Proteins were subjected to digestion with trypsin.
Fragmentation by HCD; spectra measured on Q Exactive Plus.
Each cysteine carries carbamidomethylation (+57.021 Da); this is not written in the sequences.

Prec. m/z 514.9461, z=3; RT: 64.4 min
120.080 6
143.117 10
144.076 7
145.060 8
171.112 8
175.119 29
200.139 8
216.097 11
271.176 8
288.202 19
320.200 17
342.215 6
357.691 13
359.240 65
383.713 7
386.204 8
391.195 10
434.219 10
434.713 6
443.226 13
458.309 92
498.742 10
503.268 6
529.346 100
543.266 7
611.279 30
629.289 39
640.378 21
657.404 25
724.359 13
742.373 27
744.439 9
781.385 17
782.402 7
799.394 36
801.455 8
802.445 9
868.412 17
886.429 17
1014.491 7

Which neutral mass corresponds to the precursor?
It comes to 1541.816 Da, via (m/z − 1.00728) × 3.

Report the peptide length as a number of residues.
14 amino acid residues.

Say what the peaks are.
mz,ion
143.117,LG-CO internal
145.060,GS internal
171.112,LG internal
175.119,y1
216.097,SQ internal
271.176,y2-NH3
288.202,y2
342.215,y3-NH3
359.240,y3
386.204,LGSQ internal
391.195,b7-H2O++
434.713,b8-H2O++
458.309,y4
498.742,b9-H2O++
529.346,y5
543.266,b10++
611.279,b5-H2O
629.289,b5
640.378,y6-NH3
657.404,y6
724.359,b6-H2O
742.373,b6
744.439,y7
781.385,b7-H2O
799.394,b7
801.455,y8
868.412,b8-H2O
886.429,b8
1014.491,b9

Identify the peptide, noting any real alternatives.
ELRDDLGSQAVALR
Estimated probability: 99%

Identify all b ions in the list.
b5, b6, b7, b8, b9 and b10.

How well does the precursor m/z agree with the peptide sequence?
Compared with the calculated m/z (514.9460), the error amounts to +0.2 ppm.

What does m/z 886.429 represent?
Ion: b8. m/z: 886.429. Corresponds to the first 8 residues (ELRDDLGS), charge 1+.

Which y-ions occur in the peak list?
y1, y2, y3, y4, y5, y6, y7 and y8.